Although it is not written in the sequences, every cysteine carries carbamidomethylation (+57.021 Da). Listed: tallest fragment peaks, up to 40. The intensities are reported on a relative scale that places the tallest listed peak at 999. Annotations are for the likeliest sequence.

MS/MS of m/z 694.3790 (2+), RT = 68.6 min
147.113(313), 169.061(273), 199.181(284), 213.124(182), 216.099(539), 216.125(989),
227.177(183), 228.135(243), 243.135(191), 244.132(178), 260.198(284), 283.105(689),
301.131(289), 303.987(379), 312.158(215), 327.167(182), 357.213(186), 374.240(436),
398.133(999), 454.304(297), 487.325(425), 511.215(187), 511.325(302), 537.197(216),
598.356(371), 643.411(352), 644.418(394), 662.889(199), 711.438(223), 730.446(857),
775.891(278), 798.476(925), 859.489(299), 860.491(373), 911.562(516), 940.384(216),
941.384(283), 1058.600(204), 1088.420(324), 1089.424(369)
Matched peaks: 147.113 = y1, 260.198 = y2, 454.304 = y4, 511.325 = y5, 598.356 = y6, 711.438 = y7, 798.476 = y8, 911.562 = y9, 1058.600 = y10, 312.158 = b3-H2O
Candidate sequences:
1) LSEM(ox)LSLSGPPLK	confident
Theoretical neutral mass: 1386.7429 Da; Precursor mass error: +0.4 ppm; Intensity explained: 25%; Protein: Cytosol aminopeptidase (lap3, A2BIC6); Position in protein: 65-77; Observed mass: 1386.743 Da; Residues the ladder does not order: L1-E3

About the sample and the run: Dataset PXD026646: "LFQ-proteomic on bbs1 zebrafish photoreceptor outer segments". Taxon: Danio rerio. Study of the role of Bbs1/BBSome in zebrafish photoreceptor outer segment protein composition. Outer segments were mechanically isolated and sucrose-gradient enriched from adult (5 month) zygotic bbs1 mutants and wild-type sibling controls (4 pooled samples each) and analysed by label-free quantitative proteomics. Sample details: material: photoreceptor outer segments (retina); genotype: bbs1 knockout; time: adult, 5 months; extract: sucrose gradient enriched outer segments. Protease used: trypsin. The mass spectrometer used was Q Exactive HF, with HCD as the fragmentation method.